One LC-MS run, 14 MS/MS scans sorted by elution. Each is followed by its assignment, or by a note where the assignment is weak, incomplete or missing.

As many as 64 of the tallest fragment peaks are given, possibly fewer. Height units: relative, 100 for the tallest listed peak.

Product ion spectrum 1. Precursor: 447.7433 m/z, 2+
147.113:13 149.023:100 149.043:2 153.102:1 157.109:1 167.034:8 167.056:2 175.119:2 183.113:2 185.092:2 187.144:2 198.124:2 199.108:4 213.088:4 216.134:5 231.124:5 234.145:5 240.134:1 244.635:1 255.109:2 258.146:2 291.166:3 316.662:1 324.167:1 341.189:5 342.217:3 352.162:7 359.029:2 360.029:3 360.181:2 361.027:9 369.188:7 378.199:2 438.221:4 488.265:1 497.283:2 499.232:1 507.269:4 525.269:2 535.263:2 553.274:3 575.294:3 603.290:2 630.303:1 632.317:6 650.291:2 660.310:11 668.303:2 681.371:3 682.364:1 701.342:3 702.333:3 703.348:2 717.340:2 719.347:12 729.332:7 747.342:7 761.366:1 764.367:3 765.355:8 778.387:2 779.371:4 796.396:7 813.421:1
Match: unassigned

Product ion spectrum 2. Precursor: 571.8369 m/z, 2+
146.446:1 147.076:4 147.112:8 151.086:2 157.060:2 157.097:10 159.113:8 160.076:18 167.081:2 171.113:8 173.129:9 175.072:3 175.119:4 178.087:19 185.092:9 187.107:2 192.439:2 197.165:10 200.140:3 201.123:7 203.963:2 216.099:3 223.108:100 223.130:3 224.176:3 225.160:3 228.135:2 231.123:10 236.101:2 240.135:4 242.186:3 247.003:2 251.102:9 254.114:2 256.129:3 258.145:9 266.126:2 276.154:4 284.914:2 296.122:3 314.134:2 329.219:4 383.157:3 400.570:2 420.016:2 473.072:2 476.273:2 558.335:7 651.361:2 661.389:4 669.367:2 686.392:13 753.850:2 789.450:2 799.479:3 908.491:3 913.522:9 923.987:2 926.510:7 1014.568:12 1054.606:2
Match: KTNIQGVNLR - fairly high, 90%
Calculated mass: 1141.6568 Da | Intensity explained: 13% | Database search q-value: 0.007
What each peak is: 175.119 -> y_1, 558.335 -> y_5, 669.367 -> y_6-NH3, 686.392 -> y_6, 799.479 -> y_7, 913.522 -> y_8, 1014.568 -> y_9

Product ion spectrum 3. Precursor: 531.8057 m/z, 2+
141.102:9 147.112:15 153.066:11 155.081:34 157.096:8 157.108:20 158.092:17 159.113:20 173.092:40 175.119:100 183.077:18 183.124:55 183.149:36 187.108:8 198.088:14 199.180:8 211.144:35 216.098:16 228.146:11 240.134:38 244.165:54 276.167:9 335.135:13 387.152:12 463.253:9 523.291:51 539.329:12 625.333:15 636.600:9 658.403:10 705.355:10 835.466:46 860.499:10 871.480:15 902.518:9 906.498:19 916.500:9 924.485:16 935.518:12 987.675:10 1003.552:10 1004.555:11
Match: RAPLTFTTR - fairly high, 95%
Calculated mass: 1061.5982 Da | Intensity explained: 35% | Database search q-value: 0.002
What each peak is: 157.108 -> y_1-H2O, 158.092 -> y_1-NH3, 175.119 -> y_1, 228.146 -> b_2, 276.167 -> y_2, 463.253 -> int. LTFT, 523.291 -> p-NH3++, 539.329 -> b_5, 625.333 -> y_5, 835.466 -> y_7, 906.498 -> y_8

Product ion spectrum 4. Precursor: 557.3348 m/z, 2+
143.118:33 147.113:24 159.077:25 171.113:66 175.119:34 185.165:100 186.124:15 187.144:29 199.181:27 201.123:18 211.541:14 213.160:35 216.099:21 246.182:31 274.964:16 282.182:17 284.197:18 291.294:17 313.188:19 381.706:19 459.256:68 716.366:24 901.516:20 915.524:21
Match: no reliable match

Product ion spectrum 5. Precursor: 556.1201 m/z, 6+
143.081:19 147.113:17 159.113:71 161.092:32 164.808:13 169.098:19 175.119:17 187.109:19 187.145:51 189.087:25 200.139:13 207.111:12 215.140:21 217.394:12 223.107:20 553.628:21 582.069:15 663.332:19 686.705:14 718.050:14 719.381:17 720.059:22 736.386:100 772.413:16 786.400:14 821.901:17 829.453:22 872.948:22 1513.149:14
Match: no reliable match

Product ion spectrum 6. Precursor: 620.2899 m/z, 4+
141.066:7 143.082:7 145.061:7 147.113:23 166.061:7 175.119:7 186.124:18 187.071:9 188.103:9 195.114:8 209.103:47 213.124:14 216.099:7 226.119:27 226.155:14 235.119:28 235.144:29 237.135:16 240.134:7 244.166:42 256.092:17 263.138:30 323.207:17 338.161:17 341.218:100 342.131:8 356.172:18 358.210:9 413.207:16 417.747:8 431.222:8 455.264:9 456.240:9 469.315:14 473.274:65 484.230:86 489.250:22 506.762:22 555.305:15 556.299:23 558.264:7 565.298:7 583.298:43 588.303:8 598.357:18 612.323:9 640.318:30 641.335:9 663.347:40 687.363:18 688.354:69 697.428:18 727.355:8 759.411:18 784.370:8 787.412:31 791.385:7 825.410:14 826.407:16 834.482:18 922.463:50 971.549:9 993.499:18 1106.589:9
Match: not identified

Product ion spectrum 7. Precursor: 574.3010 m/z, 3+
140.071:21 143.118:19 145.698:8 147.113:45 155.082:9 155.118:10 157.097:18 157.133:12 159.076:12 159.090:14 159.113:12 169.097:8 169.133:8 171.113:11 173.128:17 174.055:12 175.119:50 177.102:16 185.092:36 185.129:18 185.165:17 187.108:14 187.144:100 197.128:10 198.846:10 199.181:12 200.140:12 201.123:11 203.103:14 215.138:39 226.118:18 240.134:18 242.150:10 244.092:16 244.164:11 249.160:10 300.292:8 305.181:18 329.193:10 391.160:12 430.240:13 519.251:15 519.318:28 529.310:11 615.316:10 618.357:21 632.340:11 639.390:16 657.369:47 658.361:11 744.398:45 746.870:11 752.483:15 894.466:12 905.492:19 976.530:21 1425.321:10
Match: none found

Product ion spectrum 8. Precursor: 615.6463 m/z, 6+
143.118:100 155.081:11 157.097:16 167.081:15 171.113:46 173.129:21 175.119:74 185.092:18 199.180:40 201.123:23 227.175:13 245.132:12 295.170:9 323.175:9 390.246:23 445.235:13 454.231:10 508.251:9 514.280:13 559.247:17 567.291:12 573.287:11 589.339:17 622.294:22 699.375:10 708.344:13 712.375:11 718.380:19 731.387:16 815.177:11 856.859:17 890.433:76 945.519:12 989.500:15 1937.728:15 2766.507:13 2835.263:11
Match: unassigned

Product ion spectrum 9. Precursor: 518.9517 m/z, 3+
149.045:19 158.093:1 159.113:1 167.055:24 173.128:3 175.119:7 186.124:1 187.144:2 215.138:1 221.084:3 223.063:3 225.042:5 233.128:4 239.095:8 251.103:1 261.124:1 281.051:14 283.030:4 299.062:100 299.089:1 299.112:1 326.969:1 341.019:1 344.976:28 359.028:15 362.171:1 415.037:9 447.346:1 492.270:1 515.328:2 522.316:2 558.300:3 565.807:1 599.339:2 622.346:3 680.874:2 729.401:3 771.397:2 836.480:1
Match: PPYTIVYFSVRGR - fairly high, 90%
Calculated mass: 1553.8354 Da | Intensity explained: 5% | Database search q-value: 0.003
What each peak is: 158.093 -> y_1-NH3, 175.119 -> y_1, 492.270 -> y_8++, 599.339 -> y_10++, 680.874 -> y_11++, 729.401 -> y_12++

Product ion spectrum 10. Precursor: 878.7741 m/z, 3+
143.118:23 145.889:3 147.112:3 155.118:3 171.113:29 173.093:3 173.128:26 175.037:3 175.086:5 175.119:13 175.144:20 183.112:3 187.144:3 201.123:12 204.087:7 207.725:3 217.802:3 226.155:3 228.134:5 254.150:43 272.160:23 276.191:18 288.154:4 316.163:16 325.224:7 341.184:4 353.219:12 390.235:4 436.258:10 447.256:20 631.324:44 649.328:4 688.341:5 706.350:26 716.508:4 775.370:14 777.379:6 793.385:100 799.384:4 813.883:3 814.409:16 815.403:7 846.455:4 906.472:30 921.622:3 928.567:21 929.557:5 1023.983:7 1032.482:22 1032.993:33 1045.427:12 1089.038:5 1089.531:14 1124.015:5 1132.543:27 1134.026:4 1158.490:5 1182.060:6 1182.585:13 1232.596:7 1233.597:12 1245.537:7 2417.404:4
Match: unassigned

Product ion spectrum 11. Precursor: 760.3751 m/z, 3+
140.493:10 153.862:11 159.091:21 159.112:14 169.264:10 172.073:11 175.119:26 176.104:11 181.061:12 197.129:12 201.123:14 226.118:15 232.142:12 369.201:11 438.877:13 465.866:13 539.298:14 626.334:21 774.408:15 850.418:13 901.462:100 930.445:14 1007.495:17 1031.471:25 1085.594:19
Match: MLGKEEDEVYALGAFSGLHGR - fairly high, 90%
Calculated mass: 2278.1052 Da | Intensity explained: 50% | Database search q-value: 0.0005
What each peak is: 175.119 -> y_1, 232.142 -> y_2, 369.201 -> y_3, 539.298 -> y_5, 626.334 -> y_6, 901.462 -> y_9, 1031.471 -> b_9, 1085.594 -> y_11

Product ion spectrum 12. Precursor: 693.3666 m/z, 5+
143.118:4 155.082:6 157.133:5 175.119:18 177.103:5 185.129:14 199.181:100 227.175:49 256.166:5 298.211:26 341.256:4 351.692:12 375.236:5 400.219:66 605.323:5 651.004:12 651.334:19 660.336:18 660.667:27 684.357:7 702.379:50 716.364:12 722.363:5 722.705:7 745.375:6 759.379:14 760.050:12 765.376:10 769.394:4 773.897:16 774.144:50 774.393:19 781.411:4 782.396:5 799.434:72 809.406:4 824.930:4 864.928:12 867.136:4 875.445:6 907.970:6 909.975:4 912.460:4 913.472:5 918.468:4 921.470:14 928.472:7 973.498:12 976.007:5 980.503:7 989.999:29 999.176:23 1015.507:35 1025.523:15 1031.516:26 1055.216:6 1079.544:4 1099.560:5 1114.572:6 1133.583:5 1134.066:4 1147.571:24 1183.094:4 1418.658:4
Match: unassigned

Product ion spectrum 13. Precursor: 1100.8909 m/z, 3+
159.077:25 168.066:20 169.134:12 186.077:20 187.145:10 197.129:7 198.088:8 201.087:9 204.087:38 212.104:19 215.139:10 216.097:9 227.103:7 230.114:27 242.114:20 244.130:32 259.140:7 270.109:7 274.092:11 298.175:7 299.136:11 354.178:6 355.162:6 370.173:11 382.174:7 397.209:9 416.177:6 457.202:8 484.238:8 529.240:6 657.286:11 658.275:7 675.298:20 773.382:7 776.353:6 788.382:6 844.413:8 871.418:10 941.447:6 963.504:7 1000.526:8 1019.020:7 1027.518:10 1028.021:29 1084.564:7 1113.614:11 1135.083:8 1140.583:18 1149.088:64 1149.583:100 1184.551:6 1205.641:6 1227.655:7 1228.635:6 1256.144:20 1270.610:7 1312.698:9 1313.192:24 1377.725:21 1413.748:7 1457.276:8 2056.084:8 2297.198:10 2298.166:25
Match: unknown

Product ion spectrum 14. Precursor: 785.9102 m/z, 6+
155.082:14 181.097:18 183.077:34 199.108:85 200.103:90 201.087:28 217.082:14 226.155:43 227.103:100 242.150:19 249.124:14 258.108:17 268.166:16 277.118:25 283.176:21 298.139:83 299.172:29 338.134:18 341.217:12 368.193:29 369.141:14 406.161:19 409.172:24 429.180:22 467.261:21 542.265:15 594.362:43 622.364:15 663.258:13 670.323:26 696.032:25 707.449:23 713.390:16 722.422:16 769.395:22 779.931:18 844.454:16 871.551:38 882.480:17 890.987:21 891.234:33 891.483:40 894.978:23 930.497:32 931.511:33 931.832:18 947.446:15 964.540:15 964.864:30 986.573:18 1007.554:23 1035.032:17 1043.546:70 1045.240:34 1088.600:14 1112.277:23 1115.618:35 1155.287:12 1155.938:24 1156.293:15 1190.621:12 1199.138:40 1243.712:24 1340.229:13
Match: none found

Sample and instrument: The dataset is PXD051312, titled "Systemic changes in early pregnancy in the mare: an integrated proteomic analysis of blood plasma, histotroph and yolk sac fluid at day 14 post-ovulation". Sample: Equus caballus. Plasma lysed in Na2CO3 with inhibitors, sonicated, urea/thiourea denatured, reduced (DTT), alkylated (iodoacetamide), Lys-C/trypsin digested, lipids precipitated with formic acid, desalted; processed in batches of 12; LC-MS/MS on Orbitrap (Exactive Plus / Exploris 480). Protease used: trypsin. For these spectra the fragmentation method was HCD.